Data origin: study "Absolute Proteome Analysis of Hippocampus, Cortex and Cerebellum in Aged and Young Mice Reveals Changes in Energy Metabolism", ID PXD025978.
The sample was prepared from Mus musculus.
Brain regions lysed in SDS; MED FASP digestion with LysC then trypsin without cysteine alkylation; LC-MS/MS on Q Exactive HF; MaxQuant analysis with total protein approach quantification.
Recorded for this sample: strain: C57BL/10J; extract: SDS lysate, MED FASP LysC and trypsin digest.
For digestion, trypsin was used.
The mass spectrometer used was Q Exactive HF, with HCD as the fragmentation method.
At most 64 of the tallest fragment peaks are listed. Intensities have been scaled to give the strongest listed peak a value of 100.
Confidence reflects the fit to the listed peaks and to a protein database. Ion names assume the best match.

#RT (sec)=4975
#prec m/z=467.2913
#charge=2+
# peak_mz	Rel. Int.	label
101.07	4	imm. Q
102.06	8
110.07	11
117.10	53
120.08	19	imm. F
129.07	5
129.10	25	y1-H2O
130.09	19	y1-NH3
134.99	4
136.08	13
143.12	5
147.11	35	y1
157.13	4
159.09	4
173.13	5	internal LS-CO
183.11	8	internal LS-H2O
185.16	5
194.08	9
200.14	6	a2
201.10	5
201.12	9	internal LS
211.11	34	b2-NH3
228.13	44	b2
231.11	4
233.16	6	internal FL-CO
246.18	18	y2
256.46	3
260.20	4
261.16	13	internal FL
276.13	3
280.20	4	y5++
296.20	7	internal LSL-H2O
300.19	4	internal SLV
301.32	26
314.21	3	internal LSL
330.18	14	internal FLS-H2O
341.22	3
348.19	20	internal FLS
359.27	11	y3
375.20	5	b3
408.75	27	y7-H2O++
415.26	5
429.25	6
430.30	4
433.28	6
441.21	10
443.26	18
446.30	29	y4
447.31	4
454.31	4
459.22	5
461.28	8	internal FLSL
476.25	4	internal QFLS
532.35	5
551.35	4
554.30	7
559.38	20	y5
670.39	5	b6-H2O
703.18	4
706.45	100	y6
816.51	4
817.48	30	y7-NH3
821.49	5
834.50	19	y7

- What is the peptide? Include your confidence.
  * VQFLSLVK | 99%

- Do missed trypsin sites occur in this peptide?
  No missed cleavages.

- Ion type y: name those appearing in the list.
  y1, y2, y3, y4, y5, y6 and y7.

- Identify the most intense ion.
  The ion y6 gives the peak at m/z 706.45; it corresponds to the last 6 residues (FLSLVK), charge 1+.

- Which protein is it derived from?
  Kinase non-catalytic C-lobe domain-containing protein 1 (Kndc1, Q0KK55), residues 1173 to 1180.